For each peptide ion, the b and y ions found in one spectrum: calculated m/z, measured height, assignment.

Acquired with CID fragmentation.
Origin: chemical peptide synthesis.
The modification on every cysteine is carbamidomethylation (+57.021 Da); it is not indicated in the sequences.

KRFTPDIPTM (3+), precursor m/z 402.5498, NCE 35
<143.105, 1> b2++;<150.058, 11> y1;<251.106, 1> y2;<267.163, 1> b4++;
<285.203, 1> b2;<315.690, 1> b5++;<348.159, 2> y3;<373.203, 4> b6++;
<429.745, 6> b7++;<432.272, 1> b3;<461.243, 1> y4;<478.272, 4> b8++;
<528.795, 100> b9++;<533.319, 1> b4;<539.273, 1> y9++;<576.270, 1> y5;
<630.372, 1> b5;<673.323, 1> y6;<745.399, 1> b6;<858.483, 1> b7

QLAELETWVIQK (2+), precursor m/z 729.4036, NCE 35
<242.150, 18> b2;<275.171, 26> y2;<313.187, 7> b3;<388.255, 76> y3;
<442.230, 18> b4;<452.250, 6> y7++;<487.324, 54> y4;<508.792, 7> y8++;
<555.314, 30> b5;<573.314, 13> y9++;<608.832, 16> y10++;<665.374, 74> y11++;
<673.403, 62> y5;<684.356, 26> b6;<774.451, 96> y6;<785.404, 18> b7;
<903.493, 100> y7;<971.483, 33> b8;<1016.578, 77> y8;<1070.552, 47> b9;
<1145.620, 31> y9;<1183.636, 39> b10;<1216.657, 64> y10;<1311.694, 19> b11;
<1329.741, 6> y11

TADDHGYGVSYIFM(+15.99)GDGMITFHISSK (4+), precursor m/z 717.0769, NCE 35
<217.634, 1> y4++;<234.145, 1> y2;<240.134, 1> y6+++;<286.164, 1> y5++;
<288.119, 1> b3;<299.117, 1> b6++;<311.512, 1> y8+++;<321.177, 1> y3;
<355.192, 1> y9+++;<374.199, 1> y10+++;<380.648, 1> b7++;<403.146, 1> b4;
<409.159, 1> b8++;<410.222, 1> y7++;<412.541, 1> y11+++;<431.548, 1> y12+++;
<434.261, 2> y4;<458.693, 2> b9++;<480.560, 1> y13+++;<502.209, 2> b10++;
<529.583, 13> y14+++;<532.284, 1> y9++;<540.205, 2> b5;<560.795, 3> y10++;
<567.278, 10> y15+++;<571.320, 4> y5;<597.226, 2> b6;<618.308, 6> y11++;
<621.632, 12> y16+++;<640.283, 16> b12++;<646.819, 11> y12++;<683.666, 3> y18+++;
<720.336, 1> y13++;<760.290, 1> b7;<776.034, 2> y21+++;<787.335, 4> b14++;
<793.871, 100> y14++;<811.349, 2> b22+++;<815.846, 3> b15++;<819.436, 6> y7;
<821.721, 3> y22+++;<849.044, 2> b23+++;<850.413, 34> y15++;<860.063, 2> y23+++;
<873.359, 3> b16++;<878.054, 2> b24+++;<901.870, 4> b17++;<916.380, 8> b9;
<931.944, 17> y16++;<932.520, 17> y8;<967.390, 2> b18++;<975.460, 17> y17++;
<1003.412, 4> b10;<1023.932, 1> b19++;<1024.995, 1> y18++;<1053.505, 2> y19++;
<1063.560, 1> y9;<1074.456, 1> b20++;<1120.582, 1> y10;<1163.548, 1> y21++;
<1166.475, 7> b11;<1216.520, 1> b22++;<1235.609, 1> y11;<1279.559, 3> b12;
<1292.630, 1> y12;<1426.627, 1> b13;<1573.663, 1> b14

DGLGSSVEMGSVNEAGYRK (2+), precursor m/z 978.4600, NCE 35
<286.140, 1> b3;<303.214, 1> y2;<343.161, 1> b4;<430.193, 1> b5;
<466.277, 6> y3;<512.265, 1> y9++;<517.225, 1> b6;<523.299, 10> y4;
<594.336, 15> y5;<606.296, 1> y11++;<616.294, 2> b7;<670.817, 2> y12++;
<720.351, 3> y13++;<723.378, 5> y6;<745.336, 6> b8;<763.867, 10> y14++;
<807.383, 8> y15++;<835.894, 20> y16++;<837.421, 27> y7;<876.377, 7> b9;
<892.436, 6> y17++;<905.407, 8> b18++;<920.947, 100> y18++;<933.398, 8> b10;
<936.490, 14> y8;<1020.430, 2> b11;<1023.522, 16> y9;<1080.543, 44> y10;
<1119.499, 3> b12;<1211.584, 41> y11;<1233.542, 1> b13;<1340.626, 37> y12;
<1362.584, 5> b14;<1433.621, 2> b15;<1439.695, 9> y13;<1490.643, 1> b16;
<1526.727, 4> y14;<1613.759, 2> y15;<1653.706, 1> b17;<1670.780, 4> y16

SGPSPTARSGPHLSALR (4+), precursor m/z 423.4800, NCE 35
<145.061, 4> b2;<175.119, 1> y1;<242.114, 1> b3;<265.161, 1> y7+++;
<280.182, 1> y5++;<284.168, 1> y8+++;<288.203, 1> y2;<313.179, 1> y9+++;
<329.146, 1> b4;<359.240, 1> y3;<377.696, 1> b8++;<378.188, 1> b12+++;
<397.238, 2> y7++;<426.198, 1> b5;<446.272, 1> y4;<449.723, 1> b10++;
<454.925, 14> y13+++;<469.264, 1> y9++;<483.936, 12> y14+++;<498.249, 1> b11++;
<506.267, 1> b16+++;<516.286, 100> y15+++;<527.246, 1> b6;<547.315, 1> y10++;
<559.356, 1> y5;<566.778, 1> b12++;<582.833, 1> y11++;<598.283, 1> b7;
<623.320, 1> b13++;<633.357, 1> y12++;<681.884, 2> y13++;<696.415, 1> y6;
<725.400, 1> y14++;<793.468, 1> y7

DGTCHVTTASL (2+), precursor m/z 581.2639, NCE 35
<173.056, 3> b2;<219.134, 39> y2;<274.103, 1> b3;<286.100, 1> b5++;
<290.171, 6> y3;<364.701, 1> y7++;<386.158, 1> b7++;<391.219, 12> y4;
<434.134, 1> b4;<472.201, 18> b9++;<492.266, 10> y5;<495.240, 1> y9++;
<515.717, 100> b10++;<523.750, 79> y10++;<571.193, 1> b5;<591.335, 1> y6;
<670.261, 9> b6;<728.394, 1> y7;<771.309, 28> b7;<872.357, 17> b8;
<888.424, 2> y8;<943.394, 81> b9;<989.472, 1> y9;<1030.426, 29> b10;
<1046.494, 1> y10

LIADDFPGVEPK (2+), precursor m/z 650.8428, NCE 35
<227.175, 14> b2;<244.166, 8> y2;<298.213, 4> b3;<313.679, 1> y6++;
<373.208, 12> y3;<387.213, 1> y7++;<413.239, 4> b4;<444.727, 1> y8++;
<472.277, 1> y4;<502.240, 1> y9++;<528.266, 9> b5;<529.298, 5> y5;
<537.759, 8> y10++;<594.301, 5> y11++;<626.351, 37> y6;<675.335, 12> b6;
<772.388, 1> b7;<773.419, 16> y7;<829.409, 1> b8;<888.446, 14> y8;
<928.477, 22> b9;<1003.473, 21> y9;<1057.520, 17> b10;<1074.510, 100> y10;
<1154.573, 1> b11;<1187.594, 1> y11

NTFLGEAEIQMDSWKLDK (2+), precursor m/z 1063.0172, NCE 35
<363.166, 22> b3;<375.224, 36> y3;<476.250, 11> b4;<503.319, 18> y4;
<533.272, 3> b5;<575.782, 2> y9++;<632.324, 5> y10++;<662.314, 12> b6;
<689.398, 16> y5;<732.364, 19> y12++;<733.352, 17> b7;<776.430, 100> y6;
<825.396, 11> y14++;<862.394, 23> b8;<891.457, 50> y7;<975.478, 32> b9;
<1005.996, 21> y17++;<1022.498, 85> y8;<1103.537, 12> b10;<1150.556, 91> y9;
<1234.577, 21> b11;<1263.640, 84> y10;<1349.604, 18> b12;<1392.683, 63> y11;
<1436.636, 7> b13;<1463.720, 80> y12;<1592.762, 14> y13;<1622.716, 9> b14;
<1649.784, 79> y14;<1750.811, 7> b15;<1762.868, 15> y15;<1863.895, 11> b16;
<1978.922, 7> b17

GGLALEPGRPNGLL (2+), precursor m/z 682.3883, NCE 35
<228.134, 1> b3;<245.186, 1> y2;<299.171, 4> b4;<302.207, 1> y3;
<412.243, 12> y8++;<412.255, 12> b5;<416.250, 1> y4;<426.240, 1> b9++;
<476.764, 1> y9++;<513.303, 23> y5;<531.788, 1> b11++;<533.306, 3> y10++;
<541.298, 45> b6;<560.299, 2> b12++;<568.825, 3> y11++;<616.841, 41> b13++;
<625.367, 1> y12++;<638.351, 1> b7;<669.404, 3> y6;<695.372, 2> b8;
<726.426, 1> y7;<823.478, 100> y8;<851.473, 15> b9;<948.526, 1> b10;
<952.521, 31> y9;<1062.569, 1> b11;<1065.605, 7> y10;<1119.591, 1> b12;
<1136.642, 1> y11;<1232.675, 1> b13

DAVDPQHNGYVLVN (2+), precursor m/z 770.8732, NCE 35
<232.129, 2> y2;<286.140, 1> b3;<345.213, 4> y3;<382.172, 1> b7++;
<401.167, 1> b4;<439.194, 1> b8++;<444.282, 2> y4;<458.238, 1> y8++;
<498.219, 1> b5;<522.267, 1> y9++;<549.236, 2> b10++;<570.793, 2> y10++;
<598.770, 17> b11++;<607.345, 1> y5;<626.278, 2> b6;<628.307, 3> y11++;
<655.312, 93> b12++;<664.366, 1> y6;<704.846, 100> b13++;<713.360, 8> y13++;
<763.337, 1> b7;<778.409, 1> y7;<877.380, 1> b8;<915.468, 1> y8;
<934.401, 1> b9;<1043.527, 1> y9;<1097.465, 5> b10;<1140.580, 3> y10;
<1196.533, 15> b11;<1255.607, 1> y11;<1309.617, 12> b12;<1408.686, 1> b13